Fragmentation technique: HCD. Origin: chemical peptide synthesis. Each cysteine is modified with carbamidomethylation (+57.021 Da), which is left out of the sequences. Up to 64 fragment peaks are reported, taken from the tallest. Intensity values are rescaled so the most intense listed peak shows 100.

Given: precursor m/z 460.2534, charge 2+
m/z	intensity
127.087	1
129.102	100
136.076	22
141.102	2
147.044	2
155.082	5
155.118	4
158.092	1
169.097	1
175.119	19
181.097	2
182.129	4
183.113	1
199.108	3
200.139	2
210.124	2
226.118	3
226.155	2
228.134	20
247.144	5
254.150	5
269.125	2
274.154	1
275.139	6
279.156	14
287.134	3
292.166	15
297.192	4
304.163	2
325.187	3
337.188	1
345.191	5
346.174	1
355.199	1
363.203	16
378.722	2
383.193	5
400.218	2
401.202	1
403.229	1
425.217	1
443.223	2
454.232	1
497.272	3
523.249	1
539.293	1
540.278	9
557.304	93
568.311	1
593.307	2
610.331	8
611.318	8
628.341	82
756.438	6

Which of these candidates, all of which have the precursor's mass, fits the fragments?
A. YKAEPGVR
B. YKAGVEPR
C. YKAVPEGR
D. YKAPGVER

D, that is, YKAPGVER.

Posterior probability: 99%
Ion assignments: 127.087 int(PG-CO), 136.076 imm Y, 141.102 int(AP-CO), 155.082 int(PG), 158.092 y1-NH3, 169.097 int(AP), 175.119 y1, 200.139 int(KA), 226.118 int(APG), 254.150 int(PGV), 274.154 b2-H2O, 275.139 b2-NH3, 279.156 y5 2+, 287.134 y2-NH3, 292.166 b2, 297.192 int(KAP), 304.163 y2, 325.187 int(APGV), 345.191 b3-H2O, 346.174 b3-NH3, 363.203 b3, 378.722 y7 2+, 383.193 int(PGVE), 403.229 y3, 539.293 y5-H2O, 540.278 y5-NH3, 557.304 y5, 610.331 y6-H2O, 611.318 y6-NH3, 628.341 y6, 756.438 y7